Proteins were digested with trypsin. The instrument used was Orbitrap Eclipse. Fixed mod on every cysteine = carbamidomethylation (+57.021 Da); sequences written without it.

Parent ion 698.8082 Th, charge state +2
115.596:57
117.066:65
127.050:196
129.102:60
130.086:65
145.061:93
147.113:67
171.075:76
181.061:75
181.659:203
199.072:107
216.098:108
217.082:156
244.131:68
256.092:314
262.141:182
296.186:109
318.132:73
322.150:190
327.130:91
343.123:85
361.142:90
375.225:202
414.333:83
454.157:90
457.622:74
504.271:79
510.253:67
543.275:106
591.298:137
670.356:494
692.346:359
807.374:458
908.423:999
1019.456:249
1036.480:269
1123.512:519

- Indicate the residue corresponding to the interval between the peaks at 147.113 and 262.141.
  Difference 115.028, in line with aspartate (D) (residue mass 115.027).

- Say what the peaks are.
  - 147.113: y1
- 262.141: y2
- 375.225: y3
- 504.271: y4
- 591.298: y5
- 692.346: y6
- 807.374: y7
- 908.423: y8
- 1036.480: y9
- 1123.512: y10
- 145.061: b2
- 129.102: y1-18
- 130.086: y1-17
- 244.131: y2-18
- 1019.456: y9-17
- 127.050: b2-18
- 256.092: b3-18
- 343.123: b4-18
- 117.066: a2
- 199.072: internal SE-18
- 216.098: internal SQ
- 217.082: internal SE
- 318.132: internal TDT

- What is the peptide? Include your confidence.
  GSESQTDTSELDK, 99%

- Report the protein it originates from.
  Uncharacterized oxidoreductase Rv1543 (Rv1543, P9WGS1), residues 315 to 327.

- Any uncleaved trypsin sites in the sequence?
  No.

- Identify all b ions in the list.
  b2.